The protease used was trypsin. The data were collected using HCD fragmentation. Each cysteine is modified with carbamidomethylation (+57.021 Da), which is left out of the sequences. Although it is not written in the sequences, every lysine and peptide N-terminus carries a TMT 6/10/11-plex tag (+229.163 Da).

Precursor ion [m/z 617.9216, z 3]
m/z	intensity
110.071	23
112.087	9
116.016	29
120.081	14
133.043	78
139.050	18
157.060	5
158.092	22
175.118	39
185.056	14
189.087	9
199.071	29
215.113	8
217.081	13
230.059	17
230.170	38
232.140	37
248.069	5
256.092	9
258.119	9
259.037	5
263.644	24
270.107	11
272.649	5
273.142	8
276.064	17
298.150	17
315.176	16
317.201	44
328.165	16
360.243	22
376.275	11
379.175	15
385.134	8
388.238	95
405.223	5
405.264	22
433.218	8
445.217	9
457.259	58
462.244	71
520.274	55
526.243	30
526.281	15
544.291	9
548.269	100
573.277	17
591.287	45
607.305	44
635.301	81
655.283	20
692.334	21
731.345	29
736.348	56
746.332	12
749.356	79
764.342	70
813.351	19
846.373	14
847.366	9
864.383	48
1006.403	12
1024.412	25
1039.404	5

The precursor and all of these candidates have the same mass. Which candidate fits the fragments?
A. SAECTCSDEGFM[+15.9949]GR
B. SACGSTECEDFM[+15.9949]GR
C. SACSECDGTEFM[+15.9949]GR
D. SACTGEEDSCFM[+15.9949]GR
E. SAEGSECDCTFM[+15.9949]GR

C: SACSECDGTEFM[+15.9949]GR. Compare the matched b and y ions: 6 for A, 8 for B, 12 for C, 7 for D and 6 for E.

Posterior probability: 0.99
Fragment ions: 112.087 (Imm-R-17), 120.081 (Imm-F), 133.043 (Imm-C(cam)), 158.092 (y1-17), 175.118 (y1), 215.113 (y2-17), 230.170 (intact tag), 232.140 (y2), 315.176 (y3-64), 317.201 (b1), 360.243 (a2), 379.175 (y3), 388.238 (b2), 462.244 (y4-64), 520.274 (a3), 526.243 (y4), 548.269 (b3), 591.287 (y5-64), 607.305 (a4), 635.301 (b4), 655.283 (y5), 692.334 (y6-64), 736.348 (a5), 746.332 (b5-18), 749.356 (y7-64), 764.342 (b5), 813.351 (y7), 864.383 (y8-64), 1024.412 (y9-64), 1039.404 (b7)